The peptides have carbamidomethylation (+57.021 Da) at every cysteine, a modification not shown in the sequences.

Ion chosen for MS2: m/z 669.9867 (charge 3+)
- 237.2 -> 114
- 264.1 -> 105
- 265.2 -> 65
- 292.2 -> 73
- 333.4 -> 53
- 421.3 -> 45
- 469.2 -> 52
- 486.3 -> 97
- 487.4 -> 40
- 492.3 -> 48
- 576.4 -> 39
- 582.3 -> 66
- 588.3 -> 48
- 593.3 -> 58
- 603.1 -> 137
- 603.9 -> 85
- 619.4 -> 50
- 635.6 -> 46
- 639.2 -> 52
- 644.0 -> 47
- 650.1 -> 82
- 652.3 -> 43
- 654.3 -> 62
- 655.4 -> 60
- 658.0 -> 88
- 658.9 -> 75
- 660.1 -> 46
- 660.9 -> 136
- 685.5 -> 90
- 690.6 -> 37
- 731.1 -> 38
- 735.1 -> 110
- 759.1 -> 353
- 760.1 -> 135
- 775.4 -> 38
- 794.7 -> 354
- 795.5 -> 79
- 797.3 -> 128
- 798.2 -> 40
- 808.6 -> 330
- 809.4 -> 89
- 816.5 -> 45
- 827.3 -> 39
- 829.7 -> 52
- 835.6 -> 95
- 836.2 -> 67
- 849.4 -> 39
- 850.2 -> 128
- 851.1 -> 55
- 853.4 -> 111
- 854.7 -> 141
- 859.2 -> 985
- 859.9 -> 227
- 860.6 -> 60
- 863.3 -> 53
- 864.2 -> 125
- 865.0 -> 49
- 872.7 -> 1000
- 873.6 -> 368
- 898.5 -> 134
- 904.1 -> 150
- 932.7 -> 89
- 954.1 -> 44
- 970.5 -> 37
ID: TYQFVALSKEDYDDWK, 90%
Molecular formula: C93H130N20O30; Monoisotopic mass: 2006.9262 Da; Error: +6.0 ppm; Share of listed intensity explained: 25%; Backbone bonds with an ion: 9 of 15; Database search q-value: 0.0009
Annotated peaks: 333.4 y2 +WK, 970.5 y7, 593.3 y9++ +SK, 650.1 y10++ +L, 685.5 y11++ +A, 735.1 y12++ +V, 808.6 y13++ +F, 872.7 y14++ +Q, 954.1 y15++ +Y, 237.2 a2

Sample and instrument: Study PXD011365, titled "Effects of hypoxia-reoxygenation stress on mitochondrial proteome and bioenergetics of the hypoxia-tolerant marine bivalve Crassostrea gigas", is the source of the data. organism=Magallana gigas. Conditions of this sample: material: gill mitochondria; extract: phosphoprotein-enriched mitochondrial proteins. Proteins were cut into peptides with trypsin. Fragment masses are of low resolution, good to about 0.5 m/z.